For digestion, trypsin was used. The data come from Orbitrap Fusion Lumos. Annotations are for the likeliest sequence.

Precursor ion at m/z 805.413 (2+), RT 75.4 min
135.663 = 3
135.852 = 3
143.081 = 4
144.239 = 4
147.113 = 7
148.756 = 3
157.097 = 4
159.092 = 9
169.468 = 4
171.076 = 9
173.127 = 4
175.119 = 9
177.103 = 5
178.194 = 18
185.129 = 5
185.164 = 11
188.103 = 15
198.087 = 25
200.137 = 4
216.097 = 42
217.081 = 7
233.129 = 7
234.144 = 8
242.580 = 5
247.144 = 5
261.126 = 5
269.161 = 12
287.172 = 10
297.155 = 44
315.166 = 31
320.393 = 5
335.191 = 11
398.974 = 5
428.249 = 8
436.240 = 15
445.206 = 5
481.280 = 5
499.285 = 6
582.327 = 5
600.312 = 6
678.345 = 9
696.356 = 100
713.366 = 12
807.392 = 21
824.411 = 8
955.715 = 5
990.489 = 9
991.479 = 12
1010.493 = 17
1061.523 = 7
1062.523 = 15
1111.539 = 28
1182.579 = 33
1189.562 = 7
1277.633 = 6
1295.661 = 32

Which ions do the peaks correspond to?
147.113 -> y1+, 234.144 -> y2+, 335.191 -> y3+, 436.240 -> y4+, 696.356 -> y6+, 824.411 -> y7+, 1010.493 -> y8+, 1111.539 -> y9+, 1182.579 -> y10+, 1295.661 -> y11+, 216.097 -> b2+, 315.166 -> b3+, 428.249 -> b4+, 499.285 -> b5+, 678.345 -> y6-H2O+, 807.392 -> y7-NH3+, 198.087 -> b2-H2O+, 297.155 -> b3-H2O+, 481.280 -> b5-H2O+, 582.327 -> b6-H2O+, 188.103 -> a2+, 287.172 -> a3+, 185.129 -> int. LA, 159.092 -> immonium W

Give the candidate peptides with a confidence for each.
1) NTVLATWQPYTTSK, probability 99%

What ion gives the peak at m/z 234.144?
m/z 234.144 is labelled y2+, which refers to the last 2 residues (SK), charge 1+.

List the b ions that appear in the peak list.
b2, b3, b4 and b5.